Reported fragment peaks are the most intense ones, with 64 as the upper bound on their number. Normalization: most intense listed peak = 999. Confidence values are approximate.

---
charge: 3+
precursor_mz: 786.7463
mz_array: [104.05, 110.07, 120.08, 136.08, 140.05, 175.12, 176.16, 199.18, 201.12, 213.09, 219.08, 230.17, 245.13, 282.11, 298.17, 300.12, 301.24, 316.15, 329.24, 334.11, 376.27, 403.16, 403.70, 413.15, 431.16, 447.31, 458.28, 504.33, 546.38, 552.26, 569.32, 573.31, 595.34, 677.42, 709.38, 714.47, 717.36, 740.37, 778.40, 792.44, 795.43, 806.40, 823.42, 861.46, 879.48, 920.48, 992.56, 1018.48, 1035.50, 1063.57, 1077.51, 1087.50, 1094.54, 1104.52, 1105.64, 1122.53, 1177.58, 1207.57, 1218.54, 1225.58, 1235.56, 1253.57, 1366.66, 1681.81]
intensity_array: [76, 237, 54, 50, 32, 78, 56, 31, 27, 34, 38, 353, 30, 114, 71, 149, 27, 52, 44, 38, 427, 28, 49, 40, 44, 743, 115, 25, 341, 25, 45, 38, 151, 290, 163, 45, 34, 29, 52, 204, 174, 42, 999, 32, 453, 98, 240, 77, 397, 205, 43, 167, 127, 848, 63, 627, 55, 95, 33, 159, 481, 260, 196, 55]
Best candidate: [TMT6plex]-VEHNNPDSMLLSDMVAK[TMT6plex] (prob. 99%)
Modifications: a TMT 6/10/11-plex tag on the N-terminus and a TMT 6/10/11-plex tag on K17 | Elemental formula: C95[13C]8H170N24[15N]2O32S2 | Monoisotopic mass: 2357.2125 Da | Share of listed intensity explained: 88% | Cleavages seen: 16 of 16 | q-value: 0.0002 | Source protein: Elongation factor Ts, mitochondrial (v1g215604, A7SPW6) | Residues whose order the peaks leave open: none
Peak assignments:
imm(M) 104.05
imm(H) 110.07
int(LS) 201.12
int(PD) 213.09
int(SM) 219.08
tag ion 230.17
int(ML) 245.13
int(PDS-H2O) 282.11
b3++ 298.17
int(PDS) 300.12
a1 301.24
int(LSD) 316.15
b1 329.24
int(DSM) 334.11
y1 376.27
b5-NH3++ 403.70
int(PDSM) 431.16
y2 447.31
b2 458.28
y3 546.38
b3 595.34
y4 677.42
b4 709.38
b11++ 740.37
y5 792.44
a5 795.43
b5-NH3 806.40
b5 823.42
y6-H2O 861.46
y6 879.48
b6 920.48
y7 992.56
b7-NH3 1018.48
b7 1035.50
a8 1094.54
b8-H2O 1104.52
y8 1105.64
b8 1122.53
a9 1225.58
b9-H2O 1235.56
b9 1253.57
b10 1366.66
b13 1681.81

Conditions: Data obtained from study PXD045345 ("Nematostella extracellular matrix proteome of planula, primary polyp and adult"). The material is from Nematostella vectensis. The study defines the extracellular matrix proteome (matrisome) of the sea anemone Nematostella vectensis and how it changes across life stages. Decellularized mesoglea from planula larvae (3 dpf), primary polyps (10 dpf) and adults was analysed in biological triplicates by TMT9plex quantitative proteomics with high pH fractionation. Experimental condition: material: decellularized mesoglea (extracellular matrix). The sample was digested using trypsin. Spectra from Q Exactive.